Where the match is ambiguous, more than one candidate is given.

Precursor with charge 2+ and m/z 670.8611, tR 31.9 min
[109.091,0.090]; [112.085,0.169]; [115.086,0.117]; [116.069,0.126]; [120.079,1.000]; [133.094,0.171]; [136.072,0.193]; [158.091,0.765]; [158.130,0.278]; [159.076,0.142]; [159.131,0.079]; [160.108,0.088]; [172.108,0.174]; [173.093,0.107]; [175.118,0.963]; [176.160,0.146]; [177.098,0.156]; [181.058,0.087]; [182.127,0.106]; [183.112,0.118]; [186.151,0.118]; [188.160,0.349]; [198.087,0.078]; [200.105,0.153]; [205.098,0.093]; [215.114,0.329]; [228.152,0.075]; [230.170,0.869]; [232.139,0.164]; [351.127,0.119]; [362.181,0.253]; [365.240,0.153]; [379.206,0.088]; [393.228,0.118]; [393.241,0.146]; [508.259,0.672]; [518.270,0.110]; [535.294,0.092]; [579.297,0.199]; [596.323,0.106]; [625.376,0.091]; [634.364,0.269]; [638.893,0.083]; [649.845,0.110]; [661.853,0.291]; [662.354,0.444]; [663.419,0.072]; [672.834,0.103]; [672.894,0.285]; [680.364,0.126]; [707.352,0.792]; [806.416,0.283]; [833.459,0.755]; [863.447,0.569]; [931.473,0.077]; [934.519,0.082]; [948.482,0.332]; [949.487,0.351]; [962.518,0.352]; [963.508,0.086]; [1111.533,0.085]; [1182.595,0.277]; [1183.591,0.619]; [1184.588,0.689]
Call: [TMT6plex]-YDAQVGVFGR [99%]
Modifications: a TMT 6/10/11-plex tag on the N-terminus | Formula: C58[13C]4H94N15[15N]O17 | Theoretical neutral mass: 1339.7087 Da | Precursor error: -0.8 ppm | Cleavages seen: 9 of 9
Assigned peaks: y1 (175.118) | y2 (232.139) | y3 (379.206) | y5 (535.294) | y6 (634.364) | y8 (833.459) | y9 (948.482) | b1 (393.228) | b2 (508.259) | b3 (579.297) | b4 (707.352) | b5 (806.416) | b6 (863.447) | b7 (962.518) | y1-NH3 (158.091) | y2-NH3 (215.114) | y3-NH3 (362.181) | y5-NH3 (518.270) | a1 (365.240) | a7 (934.519) | precursor-H2O^2+ (661.853) | precursor-NH3^2+ (662.354) | internal-FG (205.098) | imm R-NH3 (112.085) | imm F (120.079) | imm Y (136.072) | intact tag (230.170) | y9 13C (949.487)

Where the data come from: Sample details: organism: Haematococcus pluvialis; material: extracellular vesicles from culture medium; treatment: high light (350 µmol/m2/s) and sodium acetate (45 mM) stress; extract: exosome protein extraction kit, tryptic peptides; method: TMT labelling, HPLC fractionation, LC-MS/MS. Proteins were cut into peptides with trypsin.